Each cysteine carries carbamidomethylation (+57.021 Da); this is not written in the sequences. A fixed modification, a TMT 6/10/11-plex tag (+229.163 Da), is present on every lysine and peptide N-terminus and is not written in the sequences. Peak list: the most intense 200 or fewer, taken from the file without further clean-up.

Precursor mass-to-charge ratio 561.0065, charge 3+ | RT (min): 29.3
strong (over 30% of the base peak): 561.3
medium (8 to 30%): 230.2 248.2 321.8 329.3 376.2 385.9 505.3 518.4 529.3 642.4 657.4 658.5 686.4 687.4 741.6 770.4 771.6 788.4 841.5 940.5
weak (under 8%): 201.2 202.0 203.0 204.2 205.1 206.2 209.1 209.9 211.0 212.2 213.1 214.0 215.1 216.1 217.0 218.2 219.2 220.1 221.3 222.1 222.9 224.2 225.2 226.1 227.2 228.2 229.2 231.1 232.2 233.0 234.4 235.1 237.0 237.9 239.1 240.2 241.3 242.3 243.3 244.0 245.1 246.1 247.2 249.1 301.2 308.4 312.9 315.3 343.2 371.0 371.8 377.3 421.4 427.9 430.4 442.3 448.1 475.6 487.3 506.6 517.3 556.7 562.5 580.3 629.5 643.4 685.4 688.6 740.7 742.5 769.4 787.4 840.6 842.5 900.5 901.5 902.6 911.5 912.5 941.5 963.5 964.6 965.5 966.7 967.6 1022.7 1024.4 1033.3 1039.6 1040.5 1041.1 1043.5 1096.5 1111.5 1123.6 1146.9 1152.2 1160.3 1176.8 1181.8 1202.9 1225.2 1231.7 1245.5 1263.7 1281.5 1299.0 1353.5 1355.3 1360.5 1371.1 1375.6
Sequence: LGEQIAVVHEK
Confidence: confident
Mods: only the fixed ones
Precursor error: +0.0 ppm
Cleavages seen: 9 of 10
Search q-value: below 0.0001
Taxon: Mus musculus
Order not fixed by the main ion series: G2-E3
Interpreted peaks: {"315.3": "a1", "321.8": "y3^2+", "329.3": "b4^2+", "343.2": "b1", "376.2": "y1", "377.3": "y1 isotope", "385.9": "b5^2+", "421.4": "b6^2+", "487.3": "y2-H2O", "505.3": "y2", "529.3": "b3", "642.4": "y3", "643.4": "y3 isotope", "657.4": "b4", "658.5": "b4 isotope", "741.6": "y4", "742.5": "y4 isotope", "770.4": "b5", "840.6": "y5", "841.5": "b6", "842.5": "b6 isotope", "911.5": "y6", "940.5": "b7", "941.5": "b7 isotope", "1039.6": "b8", "1040.5": "b8 isotope"}

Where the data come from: This one is from Mus musculus. The proteins were cleaved with trypsin. These spectra were measured on Orbitrap Eclipse. Fragment m/z values are accurate only to about 0.5.